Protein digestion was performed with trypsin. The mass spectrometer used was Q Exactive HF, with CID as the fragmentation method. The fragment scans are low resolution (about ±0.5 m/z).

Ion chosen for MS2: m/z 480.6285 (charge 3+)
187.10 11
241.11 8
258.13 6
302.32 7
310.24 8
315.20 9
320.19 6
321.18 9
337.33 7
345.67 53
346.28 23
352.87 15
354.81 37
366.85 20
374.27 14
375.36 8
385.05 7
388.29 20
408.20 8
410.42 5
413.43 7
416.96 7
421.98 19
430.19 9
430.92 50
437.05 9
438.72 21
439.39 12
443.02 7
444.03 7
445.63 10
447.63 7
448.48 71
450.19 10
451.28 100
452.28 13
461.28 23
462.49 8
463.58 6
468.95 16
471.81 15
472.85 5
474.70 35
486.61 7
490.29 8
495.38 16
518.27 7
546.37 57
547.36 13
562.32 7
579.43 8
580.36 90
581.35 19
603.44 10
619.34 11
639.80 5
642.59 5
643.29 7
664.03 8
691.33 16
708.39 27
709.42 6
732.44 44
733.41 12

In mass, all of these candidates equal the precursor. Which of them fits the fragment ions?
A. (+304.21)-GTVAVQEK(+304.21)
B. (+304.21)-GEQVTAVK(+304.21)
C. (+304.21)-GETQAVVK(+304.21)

Choice A ((+304.21)-GTVAVQEK(+304.21)). b and y ion matches: 8 for A, 2 for B and 1 for C.

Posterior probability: 0.90
Fragment assignments:
354.81,y3^2+
366.85,b5^2+
421.98,b6-H2O^2+
430.92,b6^2+
451.28,y1
452.28,y1 isotope
474.70,prec-H2O^3+
495.38,b7^2+
580.36,y2
581.35,y2 isotope
691.33,y3-NH3
708.39,y3
709.42,y3 isotope
732.44,b5
733.41,b5 isotope